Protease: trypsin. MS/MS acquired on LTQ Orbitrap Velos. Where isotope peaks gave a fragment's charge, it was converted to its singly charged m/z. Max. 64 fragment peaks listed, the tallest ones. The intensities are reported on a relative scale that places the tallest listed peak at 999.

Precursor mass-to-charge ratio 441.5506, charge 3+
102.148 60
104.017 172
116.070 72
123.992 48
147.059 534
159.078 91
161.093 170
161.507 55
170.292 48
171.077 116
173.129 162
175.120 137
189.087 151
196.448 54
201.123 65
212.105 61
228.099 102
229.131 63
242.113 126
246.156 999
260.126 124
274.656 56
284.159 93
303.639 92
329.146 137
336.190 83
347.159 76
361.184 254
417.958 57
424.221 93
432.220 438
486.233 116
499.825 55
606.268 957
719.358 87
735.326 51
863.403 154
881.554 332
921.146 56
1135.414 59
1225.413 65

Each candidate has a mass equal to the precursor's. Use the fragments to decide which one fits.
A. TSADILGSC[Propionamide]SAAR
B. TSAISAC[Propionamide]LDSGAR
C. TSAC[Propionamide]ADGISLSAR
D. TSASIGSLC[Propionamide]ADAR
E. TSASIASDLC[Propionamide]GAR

Candidate D. Matched b and y ions by option: 4 for A, 5 for B, 4 for C, 11 for D and 6 for E.

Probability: 99%
Peaks accounted for:
159.08,int. SA
161.09,a2
171.08,b2-H2O
173.13,int. SI-CO
175.12,y1
189.09,b2
201.12,int. SI
229.13,y2-NH3
242.11,b3-H2O
246.16,y2
260.13,b3
303.64,y5++
329.15,b4-H2O
347.16,b4
361.18,y3
432.22,y4
606.27,y5
719.36,y6
863.40,y8